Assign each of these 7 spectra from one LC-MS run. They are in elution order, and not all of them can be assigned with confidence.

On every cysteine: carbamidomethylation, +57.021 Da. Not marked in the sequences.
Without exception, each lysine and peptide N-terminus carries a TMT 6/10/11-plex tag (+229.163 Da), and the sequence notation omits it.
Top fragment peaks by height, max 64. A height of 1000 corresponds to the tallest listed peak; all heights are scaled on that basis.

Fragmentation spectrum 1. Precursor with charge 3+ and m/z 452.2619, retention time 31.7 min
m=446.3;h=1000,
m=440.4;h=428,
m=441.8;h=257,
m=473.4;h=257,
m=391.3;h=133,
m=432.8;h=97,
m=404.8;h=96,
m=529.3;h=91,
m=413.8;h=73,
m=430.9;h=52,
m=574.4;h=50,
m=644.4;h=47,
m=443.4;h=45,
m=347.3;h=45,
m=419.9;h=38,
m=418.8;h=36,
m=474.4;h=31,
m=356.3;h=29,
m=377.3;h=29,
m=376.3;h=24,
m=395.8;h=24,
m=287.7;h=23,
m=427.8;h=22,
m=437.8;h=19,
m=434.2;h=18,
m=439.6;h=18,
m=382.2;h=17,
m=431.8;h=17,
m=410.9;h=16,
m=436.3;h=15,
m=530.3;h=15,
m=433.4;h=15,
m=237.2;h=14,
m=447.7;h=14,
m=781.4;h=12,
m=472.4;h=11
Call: VDEAHTPK - 90%
Peaks accounted for: 446.3 [parent-H2O+++], 441.8 [b6++], 473.4 [y2], 391.3 [b5++], 432.8 [b6-H2O++], 574.4 [y3], 644.4 [b4], 347.3 [y4-H2O++], 474.4 [y2 iso1], 356.3 [y4++], 376.3 [y1], 781.4 [b5]

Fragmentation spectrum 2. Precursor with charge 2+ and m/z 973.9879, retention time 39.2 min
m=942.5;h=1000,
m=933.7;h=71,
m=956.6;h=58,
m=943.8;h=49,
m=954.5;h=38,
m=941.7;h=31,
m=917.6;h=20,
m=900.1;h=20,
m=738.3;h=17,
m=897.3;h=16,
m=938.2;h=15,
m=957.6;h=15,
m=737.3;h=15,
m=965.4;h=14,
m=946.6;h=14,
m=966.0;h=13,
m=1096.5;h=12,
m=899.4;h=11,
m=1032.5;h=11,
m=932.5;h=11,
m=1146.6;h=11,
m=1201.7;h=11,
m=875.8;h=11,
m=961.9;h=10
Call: M[+15.9949]QQNGYENPTYK - 60%
Peaks accounted for: none

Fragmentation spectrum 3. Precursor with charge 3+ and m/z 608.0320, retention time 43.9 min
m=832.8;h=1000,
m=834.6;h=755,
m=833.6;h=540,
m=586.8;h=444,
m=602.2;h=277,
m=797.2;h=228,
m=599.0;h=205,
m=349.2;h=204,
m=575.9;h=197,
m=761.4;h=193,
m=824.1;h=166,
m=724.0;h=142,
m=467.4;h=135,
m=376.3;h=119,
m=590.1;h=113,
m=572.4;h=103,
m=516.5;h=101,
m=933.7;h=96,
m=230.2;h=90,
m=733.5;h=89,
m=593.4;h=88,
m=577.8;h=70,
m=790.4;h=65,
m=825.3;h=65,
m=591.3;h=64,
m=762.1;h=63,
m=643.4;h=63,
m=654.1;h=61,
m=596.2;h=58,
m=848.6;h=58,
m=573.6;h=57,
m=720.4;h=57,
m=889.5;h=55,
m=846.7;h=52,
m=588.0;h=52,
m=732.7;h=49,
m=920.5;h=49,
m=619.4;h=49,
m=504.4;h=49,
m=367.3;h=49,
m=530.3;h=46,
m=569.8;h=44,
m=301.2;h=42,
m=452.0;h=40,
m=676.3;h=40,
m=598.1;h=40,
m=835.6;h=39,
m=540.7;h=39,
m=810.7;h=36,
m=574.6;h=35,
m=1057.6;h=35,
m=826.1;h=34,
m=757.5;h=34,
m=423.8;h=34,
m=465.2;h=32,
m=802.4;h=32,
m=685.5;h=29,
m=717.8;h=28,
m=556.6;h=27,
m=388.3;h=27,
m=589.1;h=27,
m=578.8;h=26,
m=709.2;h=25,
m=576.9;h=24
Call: ASQCNVSLKK - 99%
Peaks accounted for: 602.2 [parent-H2O+++], 761.4 [y9++], 724.0 [b9++], 467.4 [y4++], 376.3 [y1], 933.7 [y4], 733.5 [y2], 790.4 [b5], 654.1 [y7++], 889.5 [b6], 846.7 [y3], 367.3 [y2++], 301.2 [b1], 676.3 [b4], 423.8 [y3++], 388.3 [b2]

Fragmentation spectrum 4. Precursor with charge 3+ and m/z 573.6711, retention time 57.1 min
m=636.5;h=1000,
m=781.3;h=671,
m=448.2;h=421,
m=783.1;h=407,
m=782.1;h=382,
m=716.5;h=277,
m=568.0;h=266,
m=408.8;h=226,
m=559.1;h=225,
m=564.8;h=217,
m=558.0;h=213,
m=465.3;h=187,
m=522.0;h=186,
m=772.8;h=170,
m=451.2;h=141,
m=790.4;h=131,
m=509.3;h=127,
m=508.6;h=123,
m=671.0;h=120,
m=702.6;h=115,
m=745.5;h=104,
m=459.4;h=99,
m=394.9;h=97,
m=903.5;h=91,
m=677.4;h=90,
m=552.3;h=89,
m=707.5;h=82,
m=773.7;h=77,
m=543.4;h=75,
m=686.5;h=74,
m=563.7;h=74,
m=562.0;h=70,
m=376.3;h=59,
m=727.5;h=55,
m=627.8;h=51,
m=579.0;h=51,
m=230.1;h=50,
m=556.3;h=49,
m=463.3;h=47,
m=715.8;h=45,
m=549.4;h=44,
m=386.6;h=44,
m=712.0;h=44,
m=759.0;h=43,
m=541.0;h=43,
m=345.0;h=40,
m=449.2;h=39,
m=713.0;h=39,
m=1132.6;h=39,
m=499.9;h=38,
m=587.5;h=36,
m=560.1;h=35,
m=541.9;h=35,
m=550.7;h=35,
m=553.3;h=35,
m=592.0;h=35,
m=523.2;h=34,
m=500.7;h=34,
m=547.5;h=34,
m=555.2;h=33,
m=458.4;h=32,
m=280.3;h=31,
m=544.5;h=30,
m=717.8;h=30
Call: KTQILNDCLR - 99%
Peaks accounted for: 636.5 [b7++], 448.2 [y3], 716.5 [b8++], 568.0 [parent-H2O+++], 408.8 [b3++], 558.0 [y9-H2O++], 465.3 [b4++], 522.0 [b5++], 790.4 [y6], 903.5 [y7], 677.4 [y5], 707.5 [b8-H2O++], 579.0 [b6++], 345.0 [b2++], 449.2 [y3 iso1], 1132.6 [y9], 587.5 [b1]

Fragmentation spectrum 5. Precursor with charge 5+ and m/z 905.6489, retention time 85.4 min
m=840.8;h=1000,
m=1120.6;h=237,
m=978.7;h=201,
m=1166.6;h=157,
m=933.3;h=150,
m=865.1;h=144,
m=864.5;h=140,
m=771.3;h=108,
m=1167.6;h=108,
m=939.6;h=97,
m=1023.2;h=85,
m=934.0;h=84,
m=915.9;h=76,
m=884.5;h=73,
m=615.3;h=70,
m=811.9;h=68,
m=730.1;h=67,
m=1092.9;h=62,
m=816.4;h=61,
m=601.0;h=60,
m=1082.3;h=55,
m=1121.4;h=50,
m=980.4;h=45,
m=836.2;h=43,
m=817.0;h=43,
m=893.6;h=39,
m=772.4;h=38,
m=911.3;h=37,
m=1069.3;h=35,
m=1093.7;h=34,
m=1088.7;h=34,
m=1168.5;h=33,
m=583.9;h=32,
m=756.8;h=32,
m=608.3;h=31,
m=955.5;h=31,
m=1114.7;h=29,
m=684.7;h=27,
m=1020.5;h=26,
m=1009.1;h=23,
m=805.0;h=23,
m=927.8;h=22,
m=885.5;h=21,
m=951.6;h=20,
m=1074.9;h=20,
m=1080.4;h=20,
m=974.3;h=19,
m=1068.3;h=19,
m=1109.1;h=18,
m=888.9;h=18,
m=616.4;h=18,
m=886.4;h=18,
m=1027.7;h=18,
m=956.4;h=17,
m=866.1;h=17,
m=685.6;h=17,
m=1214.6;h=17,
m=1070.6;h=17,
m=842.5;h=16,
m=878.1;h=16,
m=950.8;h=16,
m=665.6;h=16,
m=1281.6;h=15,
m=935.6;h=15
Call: AAQDIKDEEPGDLGRPKPECEGYDPNALYCICR - 90%
Peaks accounted for: 1120.6 [b24+++], 1166.6 [y9], 933.3 [y21+++], 864.5 [b12++], 771.3 [y5], 1167.6 [y9 iso1], 1023.2 [y24+++], 884.5 [y6], 615.3 [b4], 772.4 [y5 iso1], 608.3 [y4], 955.5 [y7], 1009.1 [y16++], 885.5 [y6 iso1], 616.4 [b4 iso1], 956.4 [y7 iso1]

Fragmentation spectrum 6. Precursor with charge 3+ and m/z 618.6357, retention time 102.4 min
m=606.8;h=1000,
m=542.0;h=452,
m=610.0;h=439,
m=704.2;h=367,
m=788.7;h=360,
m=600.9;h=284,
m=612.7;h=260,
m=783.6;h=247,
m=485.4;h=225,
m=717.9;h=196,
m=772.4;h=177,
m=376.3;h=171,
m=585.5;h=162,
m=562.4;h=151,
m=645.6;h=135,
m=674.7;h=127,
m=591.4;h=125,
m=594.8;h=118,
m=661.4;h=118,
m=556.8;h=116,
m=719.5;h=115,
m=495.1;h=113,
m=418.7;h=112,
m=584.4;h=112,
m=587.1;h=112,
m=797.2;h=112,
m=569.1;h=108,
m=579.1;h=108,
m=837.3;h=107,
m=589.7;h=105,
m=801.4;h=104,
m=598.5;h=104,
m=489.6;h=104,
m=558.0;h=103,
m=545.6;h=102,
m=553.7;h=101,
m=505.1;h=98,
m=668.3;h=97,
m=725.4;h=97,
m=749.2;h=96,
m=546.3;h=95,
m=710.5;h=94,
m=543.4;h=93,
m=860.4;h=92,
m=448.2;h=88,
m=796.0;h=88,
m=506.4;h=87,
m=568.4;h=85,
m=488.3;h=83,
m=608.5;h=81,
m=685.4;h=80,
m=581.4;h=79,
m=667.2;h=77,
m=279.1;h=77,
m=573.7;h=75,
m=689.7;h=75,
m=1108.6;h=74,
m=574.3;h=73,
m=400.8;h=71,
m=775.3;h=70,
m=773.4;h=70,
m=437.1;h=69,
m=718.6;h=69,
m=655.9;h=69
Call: YLGGSM[+15.9949]DLSTFDFR - 90%
Peaks accounted for: 542.0 [b8++], 612.7 [parent-H2O+++], 485.4 [b7++], 772.4 [y6], 585.5 [b9++], 674.7 [y12++], 584.4 [y4], 668.3 [y5-NH3], 506.4 [b2], 488.3 [b2-H2O], 685.4 [y5], 574.3 [y9++], 773.4 [y6 iso1], 437.1 [y3]

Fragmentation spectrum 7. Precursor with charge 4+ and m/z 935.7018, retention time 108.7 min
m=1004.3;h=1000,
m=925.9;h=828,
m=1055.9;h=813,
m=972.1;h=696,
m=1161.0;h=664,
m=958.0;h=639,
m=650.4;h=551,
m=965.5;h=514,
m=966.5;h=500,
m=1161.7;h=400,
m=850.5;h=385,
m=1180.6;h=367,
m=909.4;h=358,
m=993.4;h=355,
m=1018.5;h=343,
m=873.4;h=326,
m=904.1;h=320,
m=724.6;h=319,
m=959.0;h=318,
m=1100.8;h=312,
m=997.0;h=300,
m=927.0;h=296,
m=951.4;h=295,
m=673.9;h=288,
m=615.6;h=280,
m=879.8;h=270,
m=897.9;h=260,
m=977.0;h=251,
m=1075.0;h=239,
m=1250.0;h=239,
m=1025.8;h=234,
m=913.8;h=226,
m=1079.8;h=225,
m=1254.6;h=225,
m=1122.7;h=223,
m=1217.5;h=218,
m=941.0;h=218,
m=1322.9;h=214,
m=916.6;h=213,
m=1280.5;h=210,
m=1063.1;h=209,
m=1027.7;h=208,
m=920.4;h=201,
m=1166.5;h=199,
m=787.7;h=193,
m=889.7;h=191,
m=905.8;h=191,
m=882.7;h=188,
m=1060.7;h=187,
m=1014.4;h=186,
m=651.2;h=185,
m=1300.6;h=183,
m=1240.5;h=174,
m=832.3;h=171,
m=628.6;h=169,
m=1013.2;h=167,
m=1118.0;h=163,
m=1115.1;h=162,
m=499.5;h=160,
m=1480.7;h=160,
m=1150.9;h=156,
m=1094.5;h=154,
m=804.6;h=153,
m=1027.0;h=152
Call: TDTKPVQMM[+15.9949]NMEATFCMGNIDSINCK - 35%; alternatively TDTKPVQM[+15.9949]MNMEATFCMGNIDSINCK - 30%; alternatively TDTKPVQMMNM[+15.9949]EATFCMGNIDSINCK - 25%
Peaks accounted for (first sequence): 650.4 [y3], 965.5 [y6], 850.5 [y5], 1180.6 [b16++], 1100.8 [b6 or b15++], 941.0 [b12++], 1060.7 [y16++]

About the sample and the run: The sample was taken from Homo sapiens. Sample conditions: fraction: 17. Proteolytic enzyme: trypsin. MS/MS on Orbitrap Fusion Lumos, fragmentation by CID. The fragment scans are low resolution (about ±0.5 m/z).